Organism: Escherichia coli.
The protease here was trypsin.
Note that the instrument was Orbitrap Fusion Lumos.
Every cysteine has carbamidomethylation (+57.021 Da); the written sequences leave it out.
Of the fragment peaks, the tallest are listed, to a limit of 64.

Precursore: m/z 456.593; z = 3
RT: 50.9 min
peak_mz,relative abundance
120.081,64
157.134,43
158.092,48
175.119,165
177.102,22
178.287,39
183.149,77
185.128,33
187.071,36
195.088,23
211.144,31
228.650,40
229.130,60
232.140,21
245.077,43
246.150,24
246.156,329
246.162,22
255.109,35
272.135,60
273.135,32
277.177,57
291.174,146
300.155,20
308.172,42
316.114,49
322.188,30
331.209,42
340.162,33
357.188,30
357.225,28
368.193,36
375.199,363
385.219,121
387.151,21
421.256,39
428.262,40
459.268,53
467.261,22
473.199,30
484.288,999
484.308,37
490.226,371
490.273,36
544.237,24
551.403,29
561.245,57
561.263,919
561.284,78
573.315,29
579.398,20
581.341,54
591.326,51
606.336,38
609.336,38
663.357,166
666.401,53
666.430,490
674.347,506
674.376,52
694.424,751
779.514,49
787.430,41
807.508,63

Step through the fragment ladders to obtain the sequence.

A precursor at m/z 456.593 with charge 3+ means a neutral mass of 1366.757 Da.

Beginning at water plus a proton (19.018), read the y ions from the C-terminus:
y1 175.119: +156.101 = R
y2 246.156: +71.037 = A
y3 375.199: +129.043 = E
y4 490.226: +115.027 = D
y5 561.263: +71.037 = A
y6 674.347: +113.084 = L/I
y7 787.430: +113.083 = L/I
The gap from the last y ion to the whole peptide (MH+) is 580.33, which corresponds to an unassigned stretch

b series (read from the N-terminus; start 1.007, a proton):
b2 272.135: +271.128 = possibly D + R (order not shown)
b3 385.219: +113.084 = L/I
b4 484.288: +99.069 = V
b5 581.341: +97.053 = P
b6 694.424: +113.083 = L/I
b7 807.508: +113.084 = L/I

Sequence with mass gaps: (271.128 Da)LVPLLADEAR. Any L could be I.

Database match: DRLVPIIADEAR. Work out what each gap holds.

271.128: DR, 271.128 by calculation
Total: 1366.757 Da calculated, 1366.757 Da from the precursor.

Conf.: high
Peak assignments: 157.134 int(IA-28), 158.092 y(1)-17, 175.119 y(1), 183.149 int(PI-28), 185.128 int(IA), 187.071 int(AD), 211.144 int(PI), 229.130 y(2)-17, 245.077 int(DE), 246.156 y(2), 255.109 b(2)-17, 272.135 b(2), 291.174 b(5)(2+), 300.155 int(IAD), 316.114 int(ADE), 357.188 y(3)-18, 357.225 a(3), 368.193 b(3)-17, 375.199 y(3), 385.219 b(3), 387.151 int(ADEA), 467.261 b(4)-17, 473.199 y(4)-17, 484.288 b(4), 490.226 y(4), 544.237 y(5)-17, 561.263 y(5), 581.341 b(5), 666.430 a(6), 674.347 y(6), 694.424 b(6), 779.514 a(7), 787.430 y(7), 807.508 b(7)